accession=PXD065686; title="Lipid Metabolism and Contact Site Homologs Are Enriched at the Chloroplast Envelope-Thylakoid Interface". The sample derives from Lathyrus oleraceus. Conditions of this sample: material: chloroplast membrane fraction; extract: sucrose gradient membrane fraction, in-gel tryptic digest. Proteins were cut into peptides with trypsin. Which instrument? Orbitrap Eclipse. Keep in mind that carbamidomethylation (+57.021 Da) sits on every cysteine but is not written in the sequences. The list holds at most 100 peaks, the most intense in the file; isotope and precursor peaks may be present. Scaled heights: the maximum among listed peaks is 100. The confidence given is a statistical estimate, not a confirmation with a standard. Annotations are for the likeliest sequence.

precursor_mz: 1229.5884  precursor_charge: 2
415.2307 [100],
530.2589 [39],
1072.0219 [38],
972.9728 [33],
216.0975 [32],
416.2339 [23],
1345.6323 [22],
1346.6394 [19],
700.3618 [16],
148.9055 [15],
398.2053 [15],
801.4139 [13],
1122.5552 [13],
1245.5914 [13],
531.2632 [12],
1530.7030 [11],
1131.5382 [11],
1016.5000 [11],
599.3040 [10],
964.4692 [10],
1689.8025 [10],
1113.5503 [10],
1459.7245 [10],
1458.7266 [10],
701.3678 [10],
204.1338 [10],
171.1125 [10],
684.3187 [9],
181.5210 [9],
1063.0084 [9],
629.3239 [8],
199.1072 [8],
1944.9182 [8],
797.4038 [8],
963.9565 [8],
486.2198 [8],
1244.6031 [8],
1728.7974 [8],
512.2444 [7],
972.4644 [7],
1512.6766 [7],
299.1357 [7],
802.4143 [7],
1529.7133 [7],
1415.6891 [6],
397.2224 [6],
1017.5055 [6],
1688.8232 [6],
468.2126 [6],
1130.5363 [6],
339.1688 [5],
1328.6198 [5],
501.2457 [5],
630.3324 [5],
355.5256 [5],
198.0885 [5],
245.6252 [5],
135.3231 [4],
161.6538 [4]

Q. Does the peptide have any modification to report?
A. No modifications to list.

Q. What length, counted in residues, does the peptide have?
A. Length: 24 residues.

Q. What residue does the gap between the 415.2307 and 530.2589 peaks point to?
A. The two peaks differ by 115.0282; this matches aspartate (D), residue mass 115.0269.

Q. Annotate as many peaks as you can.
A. y_2 = 204.13 | y_4 = 415.23 | y_5 = 530.26 | y_6 = 629.32 | y_7 = 700.36 | y_8 = 801.41 | y_10 = 1016.50 | y_11 = 1130.54 | y_12 = 1244.60 | y_13 = 1345.63 | y_14 = 1458.73 | y_16 = 1688.82 | y_19^2 = 972.46 | b_2 = 216.10 | b_11 = 1113.55 | b_13 = 1328.62 | b_15 = 1529.71 | y_4-18 = 397.22 | y_4-17 = 398.21 | y_5-18 = 512.24 | y_19-17^2 = 963.96 | y_21-17^2 = 1063.01 | b_2-18 = 198.09 | b_3-18 = 299.14 | b_15-17 = 1512.68 | int AV = 171.11 | int TP = 199.11 | int PSATE = 486.22 | int PSATEI = 599.30 | y_4 isotope = 416.23 | y_5 isotope = 531.26 | y_6 isotope = 630.33 | y_7 isotope = 701.37 | y_8 isotope = 802.41 | y_10 isotope = 1017.51 | y_13 isotope = 1346.64 | y_14 isotope = 1459.72

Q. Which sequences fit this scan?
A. NTTPTPSATEITNNSQTAVDPNGK (99%)